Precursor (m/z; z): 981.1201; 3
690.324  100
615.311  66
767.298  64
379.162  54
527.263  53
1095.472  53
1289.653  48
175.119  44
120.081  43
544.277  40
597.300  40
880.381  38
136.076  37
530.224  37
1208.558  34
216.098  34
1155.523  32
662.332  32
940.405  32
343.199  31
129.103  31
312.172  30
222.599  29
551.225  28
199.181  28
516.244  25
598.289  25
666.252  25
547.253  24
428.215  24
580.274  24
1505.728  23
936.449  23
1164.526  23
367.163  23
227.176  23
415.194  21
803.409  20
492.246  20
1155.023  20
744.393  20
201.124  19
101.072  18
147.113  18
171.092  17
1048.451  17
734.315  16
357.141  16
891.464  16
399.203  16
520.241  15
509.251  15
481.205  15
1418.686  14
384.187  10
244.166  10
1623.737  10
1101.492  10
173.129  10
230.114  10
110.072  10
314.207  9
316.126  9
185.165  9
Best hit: TVSNNVPGSDFSIGADTALNTITDTC(+57.02)DR (fairly confident)
Elemental formula: C120H193N35O49S | Theoretical neutral mass: 2940.3407 Da | Intensity explained: 37% | Protein: ATP-dependent 6-phosphofructokinase, platelet type (PFKP, Q01813) | Taxon: Homo sapiens | Observed mass: 2940.338 Da
Interpreted peaks: 175.119 = y1 +R, 551.225 = y4 +TC(+57.02)D, 666.252 = y5 +D, 767.298 = y6 +T, 880.381 = y7 +I, 1095.472 = y9 +NT, 1208.558 = y10 +L, 1623.737 = y15, 201.124 = b2 +TV, 516.244 = b5 +SNN, 615.311 = b6 +V, 1155.023 = y22-H2O²⁺, 1155.523 = y22-NH3²⁺, 384.187 = b4-H2O, 597.300 = b6-H2O, 598.289 = b6-NH3, 1101.492 = b11-NH3, 173.129 = a2, 316.126 = internal-SNN, 357.141 = internal-PGSD, 415.194 = internal-VSNN, 120.081 = imm(F)

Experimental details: Material from Homo sapiens was analysed. Conditions of this sample: material: kidney tissue; method: LC-MS/MS, Q Exactive HF. Fragmentation was carried out by HCD.